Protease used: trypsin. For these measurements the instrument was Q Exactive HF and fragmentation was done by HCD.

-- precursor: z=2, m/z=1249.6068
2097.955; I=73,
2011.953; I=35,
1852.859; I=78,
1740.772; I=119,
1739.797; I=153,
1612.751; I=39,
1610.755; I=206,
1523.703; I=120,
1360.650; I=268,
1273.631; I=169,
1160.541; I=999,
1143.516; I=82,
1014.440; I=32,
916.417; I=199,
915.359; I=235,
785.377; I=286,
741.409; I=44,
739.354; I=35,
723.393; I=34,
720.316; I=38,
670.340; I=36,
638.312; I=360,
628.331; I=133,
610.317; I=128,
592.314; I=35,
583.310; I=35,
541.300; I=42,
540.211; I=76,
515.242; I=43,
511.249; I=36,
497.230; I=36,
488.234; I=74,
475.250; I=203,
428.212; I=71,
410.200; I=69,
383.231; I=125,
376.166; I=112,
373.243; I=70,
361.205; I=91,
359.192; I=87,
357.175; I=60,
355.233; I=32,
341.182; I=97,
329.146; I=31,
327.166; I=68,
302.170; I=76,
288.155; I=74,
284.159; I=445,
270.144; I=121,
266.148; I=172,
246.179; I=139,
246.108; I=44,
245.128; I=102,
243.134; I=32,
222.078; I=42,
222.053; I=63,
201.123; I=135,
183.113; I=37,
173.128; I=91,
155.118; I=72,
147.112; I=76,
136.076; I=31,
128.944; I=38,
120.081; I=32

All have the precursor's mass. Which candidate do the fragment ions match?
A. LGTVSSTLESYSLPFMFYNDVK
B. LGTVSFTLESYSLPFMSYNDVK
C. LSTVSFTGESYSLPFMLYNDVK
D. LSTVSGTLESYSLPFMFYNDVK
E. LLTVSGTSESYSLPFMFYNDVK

Choice D, LSTVSGTLESYSLPFMFYNDVK.

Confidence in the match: 0.99
Interpreted peaks: 1160.541 = y9 | 284.159 = b3-H2O | 638.312 = y5 | 785.377 = y6 | 1360.650 = y11 | 1610.755 = y13 | 475.250 = y4 | 916.417 = y7 | 1273.631 = y10 | 1739.797 = y14 | 246.179 = y2 | 201.123 = b2 | 628.331 = b7-H2O | 383.231 = b4-H2O | 270.144 = internal-STV-H2O | 1523.703 = y12 | 376.166 = internal-PFM | 245.128 = internal-PF | 173.128 = a2 | 361.205 = y3 | 359.192 = internal-SGTL | 1143.516 = y9-NH3 | 1852.859 = y15 | 147.112 = y1 | 302.170 = b3 | 288.155 = internal-STV | 2097.955 = y18 | 246.108 = internal-SGT | 741.409 = b8-H2O | 183.113 = b2-H2O | 120.081 = imm F | 243.134 = internal-LE | 329.146 = internal-NDV | 136.076 = imm Y